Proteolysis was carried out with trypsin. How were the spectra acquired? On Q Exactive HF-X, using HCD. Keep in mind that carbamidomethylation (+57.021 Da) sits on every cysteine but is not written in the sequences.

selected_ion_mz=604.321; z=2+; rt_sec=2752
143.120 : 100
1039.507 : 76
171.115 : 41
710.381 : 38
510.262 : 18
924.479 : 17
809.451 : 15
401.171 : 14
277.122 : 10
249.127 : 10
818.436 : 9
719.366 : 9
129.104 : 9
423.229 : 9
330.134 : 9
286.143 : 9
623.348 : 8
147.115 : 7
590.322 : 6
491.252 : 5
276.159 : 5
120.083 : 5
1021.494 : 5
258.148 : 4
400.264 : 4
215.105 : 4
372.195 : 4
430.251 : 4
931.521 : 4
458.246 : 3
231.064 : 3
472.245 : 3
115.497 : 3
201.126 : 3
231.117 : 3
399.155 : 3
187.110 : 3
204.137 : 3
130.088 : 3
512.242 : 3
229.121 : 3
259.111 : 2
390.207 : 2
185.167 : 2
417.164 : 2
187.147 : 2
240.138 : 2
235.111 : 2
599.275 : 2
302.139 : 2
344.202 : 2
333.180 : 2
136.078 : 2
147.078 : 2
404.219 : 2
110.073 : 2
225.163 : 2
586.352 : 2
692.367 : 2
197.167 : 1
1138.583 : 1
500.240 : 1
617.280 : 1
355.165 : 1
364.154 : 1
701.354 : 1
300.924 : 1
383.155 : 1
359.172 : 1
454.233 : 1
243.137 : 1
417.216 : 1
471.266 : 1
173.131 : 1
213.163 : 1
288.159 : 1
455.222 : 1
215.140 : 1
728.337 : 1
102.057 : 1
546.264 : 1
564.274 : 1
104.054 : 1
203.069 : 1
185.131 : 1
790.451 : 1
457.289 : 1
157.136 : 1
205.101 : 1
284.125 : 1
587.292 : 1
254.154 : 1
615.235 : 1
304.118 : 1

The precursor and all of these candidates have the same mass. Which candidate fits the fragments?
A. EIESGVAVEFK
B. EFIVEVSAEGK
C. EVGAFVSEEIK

B (EFIVEVSAEGK).

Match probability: 0.99
Labelled peaks: y1 at 147.12; y2 at 204.14; y3 at 333.18; y4 at 404.22; y5 at 491.25; y6 at 590.32; y7 at 719.37; y8 at 818.44; y9 at 931.52; b2 at 277.12; b3 at 390.21; y1-H2O at 129.10; y1-NH3 at 130.09; y2-NH3 at 187.11; y7-H2O at 701.35; b2-H2O at 259.11; b3-H2O at 372.20; b4-H2O at 471.27; a1 at 102.06; a2 at 249.13; imm F at 120.08
Looks chimeric with: AVDDVSLSFEK, 2+, precursor 605.31. Ions: b2 at 171.12; y2 at 276.16; b3 at 286.14; b4 at 401.17; y3 at 423.23; b5 at 500.24; y4 at 510.26; y5 at 623.35; y6 at 710.38; y7 at 809.45; y8 at 924.48; y9 at 1039.51; y10 at 1138.58